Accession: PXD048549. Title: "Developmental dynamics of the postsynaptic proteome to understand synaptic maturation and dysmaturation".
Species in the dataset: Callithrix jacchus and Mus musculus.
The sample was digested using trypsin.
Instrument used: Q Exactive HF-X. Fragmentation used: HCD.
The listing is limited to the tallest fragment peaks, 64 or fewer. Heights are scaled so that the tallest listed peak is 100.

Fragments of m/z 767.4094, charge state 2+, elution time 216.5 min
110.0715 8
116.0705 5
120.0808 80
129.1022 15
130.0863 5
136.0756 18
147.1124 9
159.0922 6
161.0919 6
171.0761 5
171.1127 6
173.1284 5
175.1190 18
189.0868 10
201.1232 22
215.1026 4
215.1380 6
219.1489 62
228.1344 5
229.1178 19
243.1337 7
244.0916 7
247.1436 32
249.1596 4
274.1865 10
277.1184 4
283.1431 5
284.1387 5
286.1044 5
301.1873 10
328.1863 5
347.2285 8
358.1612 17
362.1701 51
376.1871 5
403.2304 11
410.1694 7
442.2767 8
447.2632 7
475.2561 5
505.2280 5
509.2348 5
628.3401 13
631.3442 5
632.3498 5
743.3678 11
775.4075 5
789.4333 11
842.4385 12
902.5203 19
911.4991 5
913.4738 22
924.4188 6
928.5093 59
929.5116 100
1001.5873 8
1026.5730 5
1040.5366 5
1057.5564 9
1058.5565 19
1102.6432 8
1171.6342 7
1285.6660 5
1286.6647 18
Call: STDQTVLEELASIK, 90%
Modifications: none; Formula: C65H112N16O26; Monoisotopic mass: 1532.7934 Da; Error: +7.1 ppm; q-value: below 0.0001
Ions assigned: 129.1022 -> y1-H2O, 130.0863 -> y1-NH3, 147.1124 -> y1, 161.0919 -> a2, 171.0761 -> b2-H2O, 189.0868 -> b2, 286.1044 -> b3-H2O, 347.2285 -> y3, 789.4333 -> y7, 902.5203 -> y8, 1001.5873 -> y9, 1102.6432 -> y10